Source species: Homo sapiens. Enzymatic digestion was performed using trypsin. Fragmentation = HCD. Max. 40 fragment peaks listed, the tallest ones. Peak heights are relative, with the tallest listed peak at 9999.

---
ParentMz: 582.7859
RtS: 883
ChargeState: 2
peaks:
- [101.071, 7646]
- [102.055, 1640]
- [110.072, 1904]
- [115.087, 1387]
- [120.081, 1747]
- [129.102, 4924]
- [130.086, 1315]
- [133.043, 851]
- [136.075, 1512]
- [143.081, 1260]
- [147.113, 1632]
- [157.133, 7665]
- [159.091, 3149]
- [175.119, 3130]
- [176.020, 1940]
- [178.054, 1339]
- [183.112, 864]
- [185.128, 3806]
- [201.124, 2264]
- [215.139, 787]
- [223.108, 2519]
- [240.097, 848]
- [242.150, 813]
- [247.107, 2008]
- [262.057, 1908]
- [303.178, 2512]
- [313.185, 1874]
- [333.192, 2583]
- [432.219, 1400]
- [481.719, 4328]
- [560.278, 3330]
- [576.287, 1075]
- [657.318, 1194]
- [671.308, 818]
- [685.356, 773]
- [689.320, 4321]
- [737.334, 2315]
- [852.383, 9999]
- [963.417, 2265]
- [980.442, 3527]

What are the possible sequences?
ALQYEQEQR
Reliability: secure

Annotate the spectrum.
  101.071 immonium Q
  102.055 immonium E
  136.075 immonium Y
  157.133 a2
  175.119 y1
  185.128 b2
  242.150 int. LQ
  303.178 y2
  313.185 b3
  432.219 y3
  481.719 y7-H2O^2
  560.278 y4
  671.308 y5-H2O
  689.320 y5
  852.383 y6
  963.417 y7-NH3
  980.442 y7

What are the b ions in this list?
b2 and b3.